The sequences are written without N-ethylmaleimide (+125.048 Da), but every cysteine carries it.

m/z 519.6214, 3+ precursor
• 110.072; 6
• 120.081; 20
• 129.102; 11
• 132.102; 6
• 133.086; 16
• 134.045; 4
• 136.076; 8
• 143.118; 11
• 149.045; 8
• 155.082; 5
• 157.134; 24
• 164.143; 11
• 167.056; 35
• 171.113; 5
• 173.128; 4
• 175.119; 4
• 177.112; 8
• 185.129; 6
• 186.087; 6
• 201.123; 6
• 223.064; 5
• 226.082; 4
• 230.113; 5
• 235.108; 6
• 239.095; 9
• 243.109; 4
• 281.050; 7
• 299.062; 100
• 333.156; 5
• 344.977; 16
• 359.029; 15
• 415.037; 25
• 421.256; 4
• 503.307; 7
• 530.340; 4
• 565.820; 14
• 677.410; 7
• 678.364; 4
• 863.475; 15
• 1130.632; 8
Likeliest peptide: AIQNPGLGEFK(gg)LR - almost certain
Modifications: a diglycine remnant of ubiquitin on K11 | Elemental formula: C69H113N21O20 | Share of listed intensity explained: 23% | Bond coverage: 6 of 12 | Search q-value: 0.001 | Species: Caenorhabditis elegans | Measured neutral mass: 1555.842 Da
Ion assignments: 175.119: y1; 530.340: y3; 677.410: y4; 863.475: y6; 1130.632: y9; 565.820: y9++; 185.129: b2; 678.364: y11-NH3++; 157.134: a2; 120.081: Imm-F

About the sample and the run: Taxon: Caenorhabditis elegans. Recorded for this sample: material: whole worms; genotype: wild type; time: day 5 of adulthood; extract: diGly (K-ε-GG) peptide enrichment; treatment: rpn-6 RNAi. Digestion enzyme: trypsin. The instrument in this experiment was Q Exactive HF; ions were fragmented by HCD.